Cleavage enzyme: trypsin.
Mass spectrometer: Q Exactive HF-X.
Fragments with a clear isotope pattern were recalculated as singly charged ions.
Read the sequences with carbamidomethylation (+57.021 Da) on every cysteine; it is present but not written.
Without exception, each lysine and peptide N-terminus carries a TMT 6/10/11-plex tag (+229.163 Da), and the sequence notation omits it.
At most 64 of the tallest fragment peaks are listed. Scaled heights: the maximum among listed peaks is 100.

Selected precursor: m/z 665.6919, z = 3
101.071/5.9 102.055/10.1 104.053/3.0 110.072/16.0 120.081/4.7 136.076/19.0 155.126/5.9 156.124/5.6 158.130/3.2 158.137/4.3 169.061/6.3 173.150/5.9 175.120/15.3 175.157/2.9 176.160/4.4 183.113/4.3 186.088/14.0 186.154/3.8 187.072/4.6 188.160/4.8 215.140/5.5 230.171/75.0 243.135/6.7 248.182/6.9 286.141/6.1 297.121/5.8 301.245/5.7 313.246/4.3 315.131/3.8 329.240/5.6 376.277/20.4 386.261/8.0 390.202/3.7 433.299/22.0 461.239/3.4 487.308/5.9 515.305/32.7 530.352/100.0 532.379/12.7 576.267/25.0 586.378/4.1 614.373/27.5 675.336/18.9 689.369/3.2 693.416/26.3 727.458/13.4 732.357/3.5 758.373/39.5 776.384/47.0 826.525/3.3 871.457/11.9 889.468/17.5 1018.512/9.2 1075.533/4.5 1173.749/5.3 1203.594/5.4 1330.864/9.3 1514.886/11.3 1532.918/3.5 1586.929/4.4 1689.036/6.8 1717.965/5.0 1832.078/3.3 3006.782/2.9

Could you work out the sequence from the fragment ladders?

For precursor m/z 665.6919 and charge 3+: neutral mass 1994.054 Da.

y ions, from the C-terminus, starting at water plus a proton (19.018):
y1 376.277: +357.259 = K(+229.16)
y2 433.299: +57.022 = G
y3 530.352: +97.053 = P
y4 693.416: +163.064 = Y
From the end of the y ladder to the whole peptide (MH+): 1301.65 = an open gap

b ions read from the N-terminal end; the starting point is a proton (1.007):
b1 390.202: +389.195 = C(+57.02) with the terminal +229.16
b2 461.239: +71.037 = A
b3 576.267: +115.028 = D
b4 675.336: +99.069 = V
b5 776.384: +101.048 = T
b6 889.468: +113.084 = L/I
b7 1018.512: +129.044 = E
b8 1075.533: +57.021 = G
b9 1203.594: +128.061 = Q

The complement of y 693.416 lies 99.06 from b 1203.594: V

Calculated mass 1994.055 Da; matched peptide CADVTLEGQVYPGK. The mass differences alone cannot distinguish L from I.

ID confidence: confident
Ion assignments:
101.071  imm. Q
102.055  imm. E
136.076  imm. Y
186.088  int(GQ)
187.072  int(AD)
215.140  int(TL)
230.171  whole tag
243.135  int(LE)
286.141  int(ADV)
297.121  int(EGQ-H2O)
315.131  int(EGQ)
376.277  y1
390.202  b1
433.299  y2
461.239  b2
530.352  y3
576.267  b3
675.336  b4
693.416  y4
758.373  b5-H2O
776.384  b5
871.457  b6-H2O
889.468  b6
1018.512  b7
1075.533  b8
1203.594  b9